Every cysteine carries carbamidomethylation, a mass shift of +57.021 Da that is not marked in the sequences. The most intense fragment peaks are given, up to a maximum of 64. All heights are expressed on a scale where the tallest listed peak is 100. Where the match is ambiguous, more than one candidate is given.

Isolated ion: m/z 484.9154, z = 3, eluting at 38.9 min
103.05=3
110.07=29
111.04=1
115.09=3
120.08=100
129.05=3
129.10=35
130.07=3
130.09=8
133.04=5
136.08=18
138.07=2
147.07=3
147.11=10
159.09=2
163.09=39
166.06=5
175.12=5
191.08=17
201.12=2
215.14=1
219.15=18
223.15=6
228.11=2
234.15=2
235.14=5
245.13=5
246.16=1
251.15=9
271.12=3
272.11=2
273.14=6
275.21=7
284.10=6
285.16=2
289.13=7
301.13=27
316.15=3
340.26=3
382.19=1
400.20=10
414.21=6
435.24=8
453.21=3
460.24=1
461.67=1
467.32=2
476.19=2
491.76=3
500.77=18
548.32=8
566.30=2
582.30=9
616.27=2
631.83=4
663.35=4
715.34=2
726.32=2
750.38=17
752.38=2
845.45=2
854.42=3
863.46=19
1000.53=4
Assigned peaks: 147.11 -> y1; 275.21 -> y2; 435.24 -> y3; 548.32 -> y4; 663.35 -> y5; 750.38 -> y6; 863.46 -> y7; 500.77 -> y8²⁺; 582.30 -> y9²⁺; 631.83 -> y10²⁺; 191.08 -> b1; 453.21 -> b3; 129.10 -> y1-H2O; 130.09 -> y1-NH3; 845.45 -> y7-H2O; 491.76 -> y8-H2O²⁺; 163.09 -> a1; 201.12 -> internal LS; 223.15 -> internal HL-CO; 251.15 -> internal HL; 273.14 -> internal YH-CO; 289.13 -> internal CK; 301.13 -> internal YH; 316.15 -> internal LSD; 400.20 -> internal VYH; 414.21 -> internal YHL; 110.07 -> imm(H); 120.08 -> imm(F); 133.04 -> imm(C(cam)); 136.08 -> imm(Y)
Rank 1: [+43.0058]-FVYHLSDLCKK 0.99
Matched intensity: 81% | Cleavages seen: 10 of 10 | Organism: Homo sapiens | Precursor neutral mass: 1451.724 Da

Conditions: Source organism: Homo sapiens. For digestion, trypsin was used. Fragmentation technique: HCD.